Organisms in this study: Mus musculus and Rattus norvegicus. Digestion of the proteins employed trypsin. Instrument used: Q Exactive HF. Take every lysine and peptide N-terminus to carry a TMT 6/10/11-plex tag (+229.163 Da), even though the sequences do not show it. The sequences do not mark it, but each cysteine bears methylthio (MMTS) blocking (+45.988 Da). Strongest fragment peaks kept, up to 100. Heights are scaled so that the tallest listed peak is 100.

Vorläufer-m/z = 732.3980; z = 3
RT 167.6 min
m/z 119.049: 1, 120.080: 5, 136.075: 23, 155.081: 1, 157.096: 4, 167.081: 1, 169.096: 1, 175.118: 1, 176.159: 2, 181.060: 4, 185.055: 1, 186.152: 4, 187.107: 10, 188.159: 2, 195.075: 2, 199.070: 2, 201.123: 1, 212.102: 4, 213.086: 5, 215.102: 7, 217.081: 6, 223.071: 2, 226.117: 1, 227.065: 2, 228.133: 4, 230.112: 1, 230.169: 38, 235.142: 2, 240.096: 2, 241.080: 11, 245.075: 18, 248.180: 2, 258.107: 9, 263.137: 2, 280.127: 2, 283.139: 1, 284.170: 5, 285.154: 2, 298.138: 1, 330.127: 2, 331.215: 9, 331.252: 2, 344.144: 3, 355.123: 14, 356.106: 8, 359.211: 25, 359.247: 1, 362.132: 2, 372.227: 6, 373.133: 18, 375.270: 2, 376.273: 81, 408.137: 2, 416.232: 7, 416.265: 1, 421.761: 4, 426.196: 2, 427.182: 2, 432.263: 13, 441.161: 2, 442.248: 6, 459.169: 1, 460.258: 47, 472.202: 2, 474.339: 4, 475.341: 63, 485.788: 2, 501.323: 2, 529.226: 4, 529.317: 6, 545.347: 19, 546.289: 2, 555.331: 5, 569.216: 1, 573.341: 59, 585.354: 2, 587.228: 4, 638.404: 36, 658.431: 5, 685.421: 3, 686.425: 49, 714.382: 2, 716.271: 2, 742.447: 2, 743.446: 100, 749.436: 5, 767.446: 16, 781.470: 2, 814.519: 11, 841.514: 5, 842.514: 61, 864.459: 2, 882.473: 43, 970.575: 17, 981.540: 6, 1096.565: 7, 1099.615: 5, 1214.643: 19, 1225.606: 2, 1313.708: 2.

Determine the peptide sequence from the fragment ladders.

Given a precursor m/z of 732.3980 and a charge of 3+, the neutral mass equals 2194.172 Da.

y ions, from the C-terminus, starting at water plus a proton (19.018):
y1 376.273: +357.255 = K(+229.16)
y2 475.341: +99.068 = V
y3 638.404: +163.063 = Y
y4 767.446: +129.042 = E
y5 882.473: +115.027 = D
y6 981.540: +99.067 = V
y7 1096.565: +115.025 = D
y8 1225.606: +129.041 = E
From the last y ion up to MH+: 969.57 = a stretch that the mass alone does not identify

The b series goes from the N-terminus, and its starting value is a proton (1.007):
b1 359.211: +358.204 = E with the terminal +229.16
b2 460.258: +101.047 = T
b3 573.341: +113.083 = L/I
b4 686.425: +113.084 = L/I
b5 743.446: +57.021 = G
b6 842.514: +99.068 = V
b7 970.575: +128.061 = Q
b8 1099.615: +129.040 = E
b9 1214.643: +115.028 = D
b10 1313.708: +99.065 = V

The peptide that matches is ETLLGVQEDVDEYVK, with a calculated mass of 2194.177 Da. Caveat: nothing in these steps tells L from I.

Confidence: 99%
Identified fragments: 376.27 [y1 +K] | 475.34 [y2 +V] | 638.40 [y3 +Y] | 767.45 [y4 +E] | 882.47 [y5 +D] | 981.54 [y6 +V] | 1096.57 [y7 +D] | 1225.61 [y8 +E] | 359.21 [b1 +E] | 460.26 [b2 +T] | 573.34 [b3 +L] | 686.43 [b4 +L] | 743.45 [b5 +G] | 842.51 [b6 +V] | 970.58 [b7 +Q] | 1099.62 [b8 +E] | 1214.64 [b9 +D] | 1313.71 [b10 +V] | 359.25 [y1-NH3] | 749.44 [y4-H2O] | 864.46 [y5-H2O] | 442.25 [b2-H2O] | 555.33 [b3-H2O] | 331.22 [a1] | 432.26 [a2] | 545.35 [a3] | 658.43 [a4] | 814.52 [a6] | 157.10 [internal-GV] | 187.11 [internal-DV-CO] | 215.10 [internal-DV] | 217.08 [internal-ED-CO] | 227.07 [internal-ED-H2O] | 228.13 [internal-VQ] | 230.11 [internal-QE-CO] | 235.14 [internal-YV-CO] | 240.10 [internal-QE-H2O] | 245.08 [internal-ED] | 258.11 [internal-QE] | 263.14 [internal-YV] | 285.15 [internal-GVQ] | 330.13 [internal-DVD] | 344.14 [internal-EDV] | 355.12 [internal-QED-H2O] | 373.13 [internal-QED] | 408.14 [internal-DEY] | 459.17 [internal-EDVD] | 472.20 [internal-VQED] | 136.08 [imm Y] | 230.17 [whole tag]